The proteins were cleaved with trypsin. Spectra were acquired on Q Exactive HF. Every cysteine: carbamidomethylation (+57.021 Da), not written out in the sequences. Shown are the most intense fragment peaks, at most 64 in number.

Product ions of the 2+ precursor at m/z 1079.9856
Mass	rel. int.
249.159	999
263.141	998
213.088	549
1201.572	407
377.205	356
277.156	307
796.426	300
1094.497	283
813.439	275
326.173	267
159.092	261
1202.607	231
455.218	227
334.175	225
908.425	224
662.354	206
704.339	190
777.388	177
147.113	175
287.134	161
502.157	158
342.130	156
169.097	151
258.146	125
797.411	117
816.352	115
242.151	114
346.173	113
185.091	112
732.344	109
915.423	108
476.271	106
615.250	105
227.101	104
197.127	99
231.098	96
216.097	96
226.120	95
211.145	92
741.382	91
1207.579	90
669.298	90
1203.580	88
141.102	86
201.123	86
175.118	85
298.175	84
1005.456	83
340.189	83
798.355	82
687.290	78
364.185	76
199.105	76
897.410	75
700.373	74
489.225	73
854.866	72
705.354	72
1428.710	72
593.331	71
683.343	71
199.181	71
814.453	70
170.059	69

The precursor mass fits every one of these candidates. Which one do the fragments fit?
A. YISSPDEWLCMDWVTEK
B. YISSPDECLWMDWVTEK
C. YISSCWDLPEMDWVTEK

The answer is B. b and y ions matched to peaks: 9 for A, 11 for B and 9 for C.

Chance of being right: 99%
Identified fragments:
- 249.159: a2
- 377.205: y3
- 277.156: b2
- 1094.497: y8
- 159.092: imm W
- 908.425: y7
- 662.354: y5
- 777.388: y6
- 147.113: y1
- 502.157: int PDEC
- 342.130: int PDE
- 258.146: y2-H2O
- 346.173: b3-H2O
- 476.271: y4
- 1207.579: y9
- 364.185: b3
- 854.866: y13^2+